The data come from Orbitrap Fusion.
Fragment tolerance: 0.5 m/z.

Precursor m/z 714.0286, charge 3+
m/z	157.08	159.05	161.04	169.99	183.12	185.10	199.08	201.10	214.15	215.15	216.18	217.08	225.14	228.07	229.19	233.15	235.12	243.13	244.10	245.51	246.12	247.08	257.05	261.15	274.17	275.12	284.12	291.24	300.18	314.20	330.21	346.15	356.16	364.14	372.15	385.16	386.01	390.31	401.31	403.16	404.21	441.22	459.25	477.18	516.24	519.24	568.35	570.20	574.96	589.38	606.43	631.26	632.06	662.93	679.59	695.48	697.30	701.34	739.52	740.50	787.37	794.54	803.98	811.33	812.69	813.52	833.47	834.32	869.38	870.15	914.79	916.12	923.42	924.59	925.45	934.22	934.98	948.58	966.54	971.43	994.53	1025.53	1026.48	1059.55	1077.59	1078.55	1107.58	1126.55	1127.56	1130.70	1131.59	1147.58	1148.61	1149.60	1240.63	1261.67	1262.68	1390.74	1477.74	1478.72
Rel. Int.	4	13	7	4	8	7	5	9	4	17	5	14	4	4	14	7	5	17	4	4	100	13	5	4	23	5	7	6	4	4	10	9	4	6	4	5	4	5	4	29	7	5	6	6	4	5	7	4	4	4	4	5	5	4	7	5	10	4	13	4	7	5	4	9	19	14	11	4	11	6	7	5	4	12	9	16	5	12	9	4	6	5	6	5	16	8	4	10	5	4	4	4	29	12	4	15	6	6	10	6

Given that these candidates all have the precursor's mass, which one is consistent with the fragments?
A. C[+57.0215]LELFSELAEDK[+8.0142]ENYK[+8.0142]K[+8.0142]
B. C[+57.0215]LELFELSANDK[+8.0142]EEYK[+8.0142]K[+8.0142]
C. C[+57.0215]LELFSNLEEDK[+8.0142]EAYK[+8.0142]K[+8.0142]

Candidate A, C[+57.0215]LELFSELAEDK[+8.0142]ENYK[+8.0142]K[+8.0142].

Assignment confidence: confident, 99%
Ions assigned: a2 246.12 | b2 or y2-NH3 274.17 | y2 291.24 | b3-H2O 385.16 | b3 403.16 | b3 isotope 404.21 | b4 516.24 | y4 568.35 | y9^2 574.96 | y5 697.30 | y12^2 739.52 | y13^2 812.69 | y6 833.47 | y6 isotope 834.32 | y14^2 869.38 | y15^2 934.22 | y7 948.58 | y8-H2O 1059.55 | y8 1077.59 | y8 isotope 1078.55 | y9 1148.61 | y9 isotope 1149.60 | y10 1261.67 | y10 isotope 1262.68 | y11 1390.74 | y12 1477.74 | y12 isotope 1478.72